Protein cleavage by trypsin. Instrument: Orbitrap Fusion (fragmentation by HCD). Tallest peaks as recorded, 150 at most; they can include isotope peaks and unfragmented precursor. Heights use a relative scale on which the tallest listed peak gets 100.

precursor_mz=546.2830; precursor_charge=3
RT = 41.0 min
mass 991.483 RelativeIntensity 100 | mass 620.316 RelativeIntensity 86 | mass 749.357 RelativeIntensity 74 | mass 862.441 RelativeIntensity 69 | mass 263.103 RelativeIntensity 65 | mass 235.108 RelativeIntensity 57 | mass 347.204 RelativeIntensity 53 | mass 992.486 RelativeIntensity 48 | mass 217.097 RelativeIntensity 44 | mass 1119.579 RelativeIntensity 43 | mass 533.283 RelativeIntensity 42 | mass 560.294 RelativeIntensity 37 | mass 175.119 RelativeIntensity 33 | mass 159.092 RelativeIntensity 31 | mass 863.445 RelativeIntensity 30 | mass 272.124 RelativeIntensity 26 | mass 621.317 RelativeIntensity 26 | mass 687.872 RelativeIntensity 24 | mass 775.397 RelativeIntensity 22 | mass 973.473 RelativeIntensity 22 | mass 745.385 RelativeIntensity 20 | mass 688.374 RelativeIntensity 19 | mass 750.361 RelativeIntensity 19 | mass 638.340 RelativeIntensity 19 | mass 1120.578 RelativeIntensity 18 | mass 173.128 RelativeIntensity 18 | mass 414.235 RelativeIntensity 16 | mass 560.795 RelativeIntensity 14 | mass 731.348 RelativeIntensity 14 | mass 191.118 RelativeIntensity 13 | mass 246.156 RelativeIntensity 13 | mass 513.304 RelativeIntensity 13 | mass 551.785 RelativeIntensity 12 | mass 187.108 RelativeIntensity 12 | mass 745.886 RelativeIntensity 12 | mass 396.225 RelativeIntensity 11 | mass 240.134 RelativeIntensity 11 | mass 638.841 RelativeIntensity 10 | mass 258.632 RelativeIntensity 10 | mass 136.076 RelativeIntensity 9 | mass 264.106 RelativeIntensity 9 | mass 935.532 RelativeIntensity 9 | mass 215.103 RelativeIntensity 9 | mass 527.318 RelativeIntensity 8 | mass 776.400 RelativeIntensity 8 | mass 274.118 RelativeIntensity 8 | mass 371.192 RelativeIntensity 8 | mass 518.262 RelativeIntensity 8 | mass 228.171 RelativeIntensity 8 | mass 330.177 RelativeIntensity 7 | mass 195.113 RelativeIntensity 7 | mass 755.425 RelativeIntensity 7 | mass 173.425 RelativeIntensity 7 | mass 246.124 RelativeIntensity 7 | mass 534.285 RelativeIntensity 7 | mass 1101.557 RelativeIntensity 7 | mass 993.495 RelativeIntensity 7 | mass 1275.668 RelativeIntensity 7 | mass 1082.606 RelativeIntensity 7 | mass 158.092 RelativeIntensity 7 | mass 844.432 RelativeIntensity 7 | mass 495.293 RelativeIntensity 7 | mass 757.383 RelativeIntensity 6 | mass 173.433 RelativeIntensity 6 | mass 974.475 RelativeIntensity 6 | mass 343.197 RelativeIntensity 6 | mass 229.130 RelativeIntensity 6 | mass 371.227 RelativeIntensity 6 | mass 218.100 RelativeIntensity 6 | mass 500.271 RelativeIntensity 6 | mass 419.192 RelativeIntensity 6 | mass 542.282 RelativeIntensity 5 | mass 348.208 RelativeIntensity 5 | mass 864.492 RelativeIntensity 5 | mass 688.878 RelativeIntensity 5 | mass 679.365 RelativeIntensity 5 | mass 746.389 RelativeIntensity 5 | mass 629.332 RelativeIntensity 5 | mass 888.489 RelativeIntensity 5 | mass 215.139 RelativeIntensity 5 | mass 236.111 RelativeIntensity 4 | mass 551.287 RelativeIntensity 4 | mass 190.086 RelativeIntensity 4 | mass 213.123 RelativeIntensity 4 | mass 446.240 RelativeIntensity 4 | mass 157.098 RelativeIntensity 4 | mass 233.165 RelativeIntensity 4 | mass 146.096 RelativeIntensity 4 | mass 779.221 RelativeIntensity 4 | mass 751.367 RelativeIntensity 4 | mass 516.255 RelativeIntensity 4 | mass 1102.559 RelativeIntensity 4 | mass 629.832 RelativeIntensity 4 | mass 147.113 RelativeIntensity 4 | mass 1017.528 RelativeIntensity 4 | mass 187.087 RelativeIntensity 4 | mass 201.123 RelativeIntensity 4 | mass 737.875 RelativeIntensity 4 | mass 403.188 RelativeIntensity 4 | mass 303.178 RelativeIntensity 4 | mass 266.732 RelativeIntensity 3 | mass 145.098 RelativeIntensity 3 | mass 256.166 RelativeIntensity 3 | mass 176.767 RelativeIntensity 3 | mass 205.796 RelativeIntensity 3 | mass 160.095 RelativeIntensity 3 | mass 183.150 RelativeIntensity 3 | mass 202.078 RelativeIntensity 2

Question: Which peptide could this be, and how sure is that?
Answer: FDVGVKEIESWTAR (confidence 0.99)

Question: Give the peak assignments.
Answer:
175.12 → y1
246.16 → y2
347.20 → y3
533.28 → y4
620.32 → y5
749.36 → y6
862.44 → y7
991.48 → y8
1119.58 → y9
560.29 → y9++
1275.67 → y11
638.34 → y11++
687.87 → y12++
745.39 → y13++
263.10 → b2
419.19 → b4
518.26 → b5
775.40 → b7
888.49 → b8
1017.53 → b9
158.09 → y1-NH3
229.13 → y2-NH3
330.18 → y3-NH3
516.26 → y4-NH3
258.63 → y4-NH3++
731.35 → y6-H2O
844.43 → y7-H2O
973.47 → y8-H2O
551.29 → y9-H2O++
551.79 → y9-NH3++
679.37 → y12-NH3++
629.33 → b6-NH3
757.38 → b7-H2O
235.11 → a2
157.10 → VG internal
187.11 → DV-CO internal
215.10 → DV internal
228.17 → VK internal
246.12 → SW-CO internal
256.17 → VGV internal
272.12 → DVG internal
274.12 → SW internal
371.19 → DVGV internal
371.23 → KEI internal
414.24 → GVKE internal
500.27 → KEIE internal
159.09 → W immonium
160.10 → W immonium isotope
236.11 → a2 isotope
264.11 → b2 isotope
348.21 → y3 isotope
534.29 → y4 isotope
560.80 → y9++ isotope
621.32 → y5 isotope
638.84 → y11++ isotope
688.37 → y12++ isotope
688.88 → y12++ 2nd isotope
745.89 → y13++ isotope
746.39 → y13++ 2nd isotope
750.36 → y6 isotope
751.37 → y6 2nd isotope
776.40 → b7 isotope
863.45 → y7 isotope
974.48 → y8-H2O isotope
992.49 → y8 isotope
993.50 → y8 2nd isotope
1120.58 → y9 isotope

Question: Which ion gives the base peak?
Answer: m/z 991.483 is assigned as y8, that is, the last 8 residues (EIESWTAR), charge 1+.

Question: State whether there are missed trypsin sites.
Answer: The missed-cleavage count is 1, with no cut after K6.